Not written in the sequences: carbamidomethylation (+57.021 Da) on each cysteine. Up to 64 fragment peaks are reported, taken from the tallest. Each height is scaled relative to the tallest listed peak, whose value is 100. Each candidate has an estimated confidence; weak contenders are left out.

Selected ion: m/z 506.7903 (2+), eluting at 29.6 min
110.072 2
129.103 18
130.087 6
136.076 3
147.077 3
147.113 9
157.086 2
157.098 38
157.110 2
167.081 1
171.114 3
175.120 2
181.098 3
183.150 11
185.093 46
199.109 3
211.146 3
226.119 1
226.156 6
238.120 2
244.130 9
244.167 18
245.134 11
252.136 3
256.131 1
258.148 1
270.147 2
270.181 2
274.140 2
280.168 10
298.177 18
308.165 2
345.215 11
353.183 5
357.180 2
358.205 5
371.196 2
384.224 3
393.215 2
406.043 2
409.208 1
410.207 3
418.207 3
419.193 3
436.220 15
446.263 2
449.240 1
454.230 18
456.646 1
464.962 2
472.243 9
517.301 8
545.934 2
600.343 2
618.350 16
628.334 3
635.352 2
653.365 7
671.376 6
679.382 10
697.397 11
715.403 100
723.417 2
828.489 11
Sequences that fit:
1. SPLPTATTPK [very strong, 99%]
Theoretical neutral mass: 1011.5601 Da; Mass error: +5.9 ppm; Intensity explained: 74%; Cleavages seen: 8 of 9; From protein: Protein misato homolog 1 (MSTO1, Q9BUK6); Location: 143-152; Precursor neutral mass: 1011.566 Da; Residues the ladder does not order: S1-P2
Annotated peaks:
110.072 2 n/a
129.103 18 y1-H2O
130.087 6 y1-NH3
136.076 3 n/a
147.077 3 n/a
147.113 9 y1
157.086 2 n/a
157.098 38 a2
157.110 2 n/a
167.081 1 b2-H2O
171.114 3 int. PT-CO
175.120 2 n/a
181.098 3 int. PT-H2O
183.150 11 int. PL-CO
185.093 46 b2
199.109 3 int. PT
211.146 3 int. PL
226.119 1 n/a
226.156 6 y2-H2O
238.120 2 n/a
244.130 9 n/a
244.167 18 y2
245.134 11 n/a
252.136 3 int. PTA-H2O
256.131 1 int. TAT-H2O
258.148 1 n/a
270.147 2 int. PTA
270.181 2 a3
274.140 2 int. TAT
280.168 10 b3-H2O
298.177 18 b3
308.165 2 n/a
345.215 11 y3
353.183 5 n/a
357.180 2 n/a
358.205 5 y7(2+)
371.196 2 int. PTAT
384.224 3 n/a
393.215 2 n/a
406.043 2 n/a
409.208 1 n/a
410.207 3 n/a
418.207 3 n/a
419.193 3 n/a
436.220 15 n/a
446.263 2 y4
449.240 1 n/a
454.230 18 n/a
456.646 1 n/a
464.962 2 n/a
472.243 9 int. PTATT
517.301 8 y5
545.934 2 n/a
600.343 2 y6-H2O
618.350 16 y6
628.334 3 n/a
635.352 2 n/a
653.365 7 n/a
671.376 6 n/a
679.382 10 n/a
697.397 11 y7-H2O
715.403 100 y7
723.417 2 n/a
828.489 11 y8

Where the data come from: The sample analysed here came from Homo sapiens. Method used for fragmentation: HCD.